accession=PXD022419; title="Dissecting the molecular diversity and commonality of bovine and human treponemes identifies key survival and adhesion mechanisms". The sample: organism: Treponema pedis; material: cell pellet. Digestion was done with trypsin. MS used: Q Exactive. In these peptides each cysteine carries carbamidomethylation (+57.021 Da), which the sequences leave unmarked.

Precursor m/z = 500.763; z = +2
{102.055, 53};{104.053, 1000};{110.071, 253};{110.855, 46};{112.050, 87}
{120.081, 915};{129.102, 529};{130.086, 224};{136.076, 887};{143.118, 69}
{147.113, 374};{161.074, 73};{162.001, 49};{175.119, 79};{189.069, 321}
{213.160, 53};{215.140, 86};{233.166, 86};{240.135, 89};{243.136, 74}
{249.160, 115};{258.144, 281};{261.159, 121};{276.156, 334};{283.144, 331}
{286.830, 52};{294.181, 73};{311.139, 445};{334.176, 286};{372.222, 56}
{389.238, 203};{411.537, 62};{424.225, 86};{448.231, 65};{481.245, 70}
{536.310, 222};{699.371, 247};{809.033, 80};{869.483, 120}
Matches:
#1 MGIYFLEK | very high
Modified residues: none | Elemental formula: C48H73N9O12S | Explained intensity: 86% | Cleavages seen: 7 of 7 | From protein: 2-dehydro-3-deoxy-phosphogluconate aldolase (TPE_0516, S5ZKA0) | Precursor neutral mass: 999.511 Da | Stretches of unproven order: none
Fragment ions: imm(E) 102.055 | imm(M) 104.053 | imm(F) 120.081 | y1-H2O+ 129.102 | y1-NH3+ 130.086 | imm(Y) 136.076 | y1+ 147.113 | a2+ 161.074 | b2+ 189.069 | LE-CO internal 215.140 | FL-CO internal 233.166 | LE internal 243.136 | y2-H2O+ 258.144 | FL internal 261.159 | y2+ 276.156 | YF-CO internal 283.144 | YF internal 311.139 | GIY internal 334.176 | y3+ 389.238 | IYF internal 424.225 | GIYF internal 481.245 | y4+ 536.310 | y5+ 699.371 | y7+ 869.483